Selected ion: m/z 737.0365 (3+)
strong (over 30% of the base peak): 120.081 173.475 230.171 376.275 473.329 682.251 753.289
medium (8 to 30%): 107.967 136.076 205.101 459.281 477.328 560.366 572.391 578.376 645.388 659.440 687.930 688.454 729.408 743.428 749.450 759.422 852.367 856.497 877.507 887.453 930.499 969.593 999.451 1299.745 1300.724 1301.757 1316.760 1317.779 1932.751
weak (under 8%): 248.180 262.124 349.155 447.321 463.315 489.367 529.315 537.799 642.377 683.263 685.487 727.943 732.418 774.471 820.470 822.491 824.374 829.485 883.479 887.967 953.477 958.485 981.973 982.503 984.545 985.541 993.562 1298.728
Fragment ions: 376.275 y1 +K[+229.1629], 477.328 y2 +T, 578.376 y3 +T, 749.450 y5 +GN, 820.470 y6 +A, 877.507 y7 +G, 682.251 b4, 753.289 b5 +A, 852.367 b6 +V, 999.451 b7 +F, 560.366 y3-H2O, 732.418 y5-NH3, 824.374 a6, 120.081 imm(F), 230.171 cleaved tag
First choice: [+229.1629]-ADC[+47.9847]DAVFVFSGAGNTTK[+229.1629] [0.85]
Mods: a TMT 6/10/11-plex tag on the N-terminus, trioxidation on C3 and a TMT 6/10/11-plex tag on K17; Molecular formula: C89[13C]8H151N21[15N]2O33S; Theoretical neutral mass: 2208.0774 Da; Mass error: +4.6 ppm; Explained intensity: 36%; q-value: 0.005

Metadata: Origin (species): Chlamydomonas reinhardtii. The sample: material: extracellular vesicles from culture medium. The protein sample was treated with trypsin for digestion. The spectra come from Orbitrap Fusion, and fragmentation was by HCD.